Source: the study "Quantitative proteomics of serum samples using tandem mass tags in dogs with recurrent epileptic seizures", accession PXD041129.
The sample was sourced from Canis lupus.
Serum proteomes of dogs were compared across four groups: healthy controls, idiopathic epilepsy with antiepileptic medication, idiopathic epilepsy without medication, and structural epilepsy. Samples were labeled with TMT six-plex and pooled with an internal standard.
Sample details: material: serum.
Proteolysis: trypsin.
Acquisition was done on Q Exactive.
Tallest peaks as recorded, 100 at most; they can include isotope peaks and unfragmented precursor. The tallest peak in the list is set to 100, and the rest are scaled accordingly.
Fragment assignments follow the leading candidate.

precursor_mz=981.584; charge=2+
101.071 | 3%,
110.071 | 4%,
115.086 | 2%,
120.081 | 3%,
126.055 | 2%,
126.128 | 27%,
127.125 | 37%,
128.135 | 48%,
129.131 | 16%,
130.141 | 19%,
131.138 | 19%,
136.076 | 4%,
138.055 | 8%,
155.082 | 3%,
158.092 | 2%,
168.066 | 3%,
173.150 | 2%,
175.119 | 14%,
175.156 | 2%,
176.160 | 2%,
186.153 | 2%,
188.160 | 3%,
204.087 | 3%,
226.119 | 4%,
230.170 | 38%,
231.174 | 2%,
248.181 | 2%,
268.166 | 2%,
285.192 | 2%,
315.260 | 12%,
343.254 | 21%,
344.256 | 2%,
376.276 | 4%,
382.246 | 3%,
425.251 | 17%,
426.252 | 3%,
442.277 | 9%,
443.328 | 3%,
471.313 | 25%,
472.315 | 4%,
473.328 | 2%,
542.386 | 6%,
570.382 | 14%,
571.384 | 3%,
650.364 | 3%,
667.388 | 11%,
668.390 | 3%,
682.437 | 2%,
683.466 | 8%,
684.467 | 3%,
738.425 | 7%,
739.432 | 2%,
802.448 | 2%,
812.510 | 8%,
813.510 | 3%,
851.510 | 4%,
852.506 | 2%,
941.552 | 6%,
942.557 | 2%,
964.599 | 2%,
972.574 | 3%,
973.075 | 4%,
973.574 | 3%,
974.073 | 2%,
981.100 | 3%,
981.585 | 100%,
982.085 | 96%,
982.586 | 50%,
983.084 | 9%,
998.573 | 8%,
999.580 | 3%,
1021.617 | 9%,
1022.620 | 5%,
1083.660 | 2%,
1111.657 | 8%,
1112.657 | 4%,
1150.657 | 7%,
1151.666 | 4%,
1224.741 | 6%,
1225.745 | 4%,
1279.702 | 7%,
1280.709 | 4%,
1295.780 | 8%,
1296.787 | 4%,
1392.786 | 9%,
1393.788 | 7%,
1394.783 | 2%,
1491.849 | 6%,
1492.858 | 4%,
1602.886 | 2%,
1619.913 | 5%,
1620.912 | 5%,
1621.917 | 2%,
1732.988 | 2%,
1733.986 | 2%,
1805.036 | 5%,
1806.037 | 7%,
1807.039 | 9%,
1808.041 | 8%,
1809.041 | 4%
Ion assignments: 175.119 y1 +R; 442.277 y4 +PGL; 667.388 y6 +PQ; 738.425 y7 +A; 851.510 y8 +L; 964.599 y9 +L; 1021.617 y10 +G; 1150.657 y11 +E; 1279.702 y12 +E; 1392.786 y13 +L; 1491.849 y14 +V; 1619.913 y15 +Q; 343.254 b1 +[+229.1629]-L; 471.313 b2 +Q; 570.382 b3 +V; 683.466 b4 +L; 812.510 b5 +E; 941.552 b6 +E; 998.573 b7 +G; 1111.657 b8 +L; 1224.741 b9 +L; 1295.780 b10 +A; 158.092 y1-NH3; 425.251 y4-NH3; 650.364 y6-NH3; 1602.886 y15-NH3; 315.260 a1; 542.386 a3; 1083.660 a8; 972.574 parent-H2O²⁺; 973.075 parent-NH3²⁺; 981.585 parent²⁺; 155.082 internal PG; 226.119 internal PQ; 268.166 internal PGL; 101.071 immonium Q; 230.170 cleaved tag; 126.128 reporter ion; 127.125 reporter ion; 128.135 reporter ion; 129.131 reporter ion; 130.141 reporter ion; 131.138 reporter ion; 231.174 cleaved tag 13C; 344.256 b1 13C; 426.252 y4-NH3 13C; 472.315 b2 13C; 571.384 b3 13C; 668.390 y6 13C; 684.467 b4 13C; 739.432 y7 13C; 813.510 b5 13C; 852.506 y8 13C; 942.557 b6 13C; 973.574 parent-NH3²⁺ 13C; 974.073 parent-NH3²⁺ 13C2; 982.085 parent²⁺ 13C; 982.586 parent²⁺ 13C2; 983.084 parent²⁺ 13C3; 999.580 b7 13C; 1022.620 y10 13C; 1112.657 b8 13C; 1151.666 y11 13C; 1225.745 b9 13C; 1280.709 y12 13C; 1296.787 b10 13C; 1393.788 y13 13C; 1394.783 y13 13C2; 1492.858 y14 13C; 1620.912 y15 13C; 1621.917 y15 13C2
Putative peptide: [+229.1629]-LQVLEEGLLAPQPGLR, very strong, 99%
PTMs: a TMT 6/10/11-plex tag on the N-terminus | Calculated monoisotopic mass: 1961.1513 Da | Share of listed intensity explained: 89% | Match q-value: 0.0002 | Precursor neutral mass: 1961.153 Da